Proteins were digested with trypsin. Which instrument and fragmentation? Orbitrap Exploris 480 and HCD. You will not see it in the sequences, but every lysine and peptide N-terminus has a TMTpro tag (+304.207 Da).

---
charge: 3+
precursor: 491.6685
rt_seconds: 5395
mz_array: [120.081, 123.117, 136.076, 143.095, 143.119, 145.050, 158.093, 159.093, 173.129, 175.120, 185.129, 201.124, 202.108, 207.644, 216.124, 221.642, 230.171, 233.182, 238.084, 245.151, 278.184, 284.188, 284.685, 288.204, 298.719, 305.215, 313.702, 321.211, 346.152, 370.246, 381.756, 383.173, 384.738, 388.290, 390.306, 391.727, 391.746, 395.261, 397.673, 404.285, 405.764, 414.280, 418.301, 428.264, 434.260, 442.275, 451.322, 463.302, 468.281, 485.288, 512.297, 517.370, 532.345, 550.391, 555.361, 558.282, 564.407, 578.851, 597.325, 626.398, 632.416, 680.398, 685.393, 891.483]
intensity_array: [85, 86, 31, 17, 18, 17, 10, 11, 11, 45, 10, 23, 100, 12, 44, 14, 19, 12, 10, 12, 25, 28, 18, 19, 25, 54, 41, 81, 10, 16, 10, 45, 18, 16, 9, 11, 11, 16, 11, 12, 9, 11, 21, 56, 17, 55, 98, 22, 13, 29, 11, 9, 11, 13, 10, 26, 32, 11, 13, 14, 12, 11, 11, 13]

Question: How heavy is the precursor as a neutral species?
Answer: The m/z less the proton mass (1.00728), all multiplied by 3, is 1471.984 Da.

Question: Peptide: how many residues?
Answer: Residue count: 8.

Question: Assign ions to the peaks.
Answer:
451.322: y1+ +K
564.407: y2+ +L
442.275: b1+ +H
221.642: b1++
555.361: b2+ +L
278.184: b2++
626.398: b3+ +A
313.702: b3++
370.246: b4++ +L
405.764: b5++ +A
414.280: a1+
305.215: whole tag

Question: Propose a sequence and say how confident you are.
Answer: HLALAVLK
Confidence: confident, 99%

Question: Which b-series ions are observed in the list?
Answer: b1, b2, b3, b4 and b5.

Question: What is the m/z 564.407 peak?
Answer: Ion y2+ is the peak at m/z 564.407: the last 2 residues (LK), charge 1+.

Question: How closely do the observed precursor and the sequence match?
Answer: Theoretical m/z = 491.6651, thus error = +6.9 ppm.

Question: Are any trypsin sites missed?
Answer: No site was missed.